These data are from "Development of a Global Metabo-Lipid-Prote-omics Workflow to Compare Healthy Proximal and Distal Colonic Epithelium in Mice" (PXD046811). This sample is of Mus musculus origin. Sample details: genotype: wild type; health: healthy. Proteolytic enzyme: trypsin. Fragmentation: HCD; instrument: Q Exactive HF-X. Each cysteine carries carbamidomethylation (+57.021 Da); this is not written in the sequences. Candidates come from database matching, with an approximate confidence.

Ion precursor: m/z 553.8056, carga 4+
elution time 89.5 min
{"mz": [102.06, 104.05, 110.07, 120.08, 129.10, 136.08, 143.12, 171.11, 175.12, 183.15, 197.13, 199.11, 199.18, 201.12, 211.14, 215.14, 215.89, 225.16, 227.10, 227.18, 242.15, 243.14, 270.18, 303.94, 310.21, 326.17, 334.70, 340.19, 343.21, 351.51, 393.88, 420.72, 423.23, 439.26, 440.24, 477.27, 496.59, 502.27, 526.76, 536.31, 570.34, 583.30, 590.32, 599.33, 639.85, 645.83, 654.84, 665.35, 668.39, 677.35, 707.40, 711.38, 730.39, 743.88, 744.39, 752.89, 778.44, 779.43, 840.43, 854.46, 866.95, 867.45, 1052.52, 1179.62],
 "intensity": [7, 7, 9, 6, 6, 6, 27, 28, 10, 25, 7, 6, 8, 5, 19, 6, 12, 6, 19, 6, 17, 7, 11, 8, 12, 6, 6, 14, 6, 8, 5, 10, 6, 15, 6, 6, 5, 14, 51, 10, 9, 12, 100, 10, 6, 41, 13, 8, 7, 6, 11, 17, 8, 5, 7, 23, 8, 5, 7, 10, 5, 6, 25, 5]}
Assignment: GIVPIVEPEILPDGDHDLKR (0.99)
Modifications: none
Monoisotopic mass: 2211.1899 Da
Explained intensity: 43%
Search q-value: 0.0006
Order not fixed by the main ion series: G1-I2, P4-I5, V6-E7, P8-E9, P12-D13, G14-D15, H16-K19
Assignments: 102.06 (immonium E); 110.07 (immonium H); 143.12 (a2); 171.11 (b2); 175.12 (y1); 270.18 (b3); 310.21 (internal IVP); 326.17 (internal VEP); 334.70 (y5(2+)); 340.19 (internal PEI); 351.51 (y9(3+)); 420.72 (y7(2+)); 439.26 (internal PIVE); 502.27 (y13(3+)); 526.76 (y9(2+)); 536.31 (internal PIVEP); 583.30 (y10(2+)); 639.85 (y11(2+)); 665.35 (internal PIVEPE); 668.39 (y5); 743.88 (y13-18(2+)); 752.89 (y13(2+)); 840.43 (y7); 866.95 (y15(2+)); 867.45 (y15(2+) 13C); 1052.52 (y9)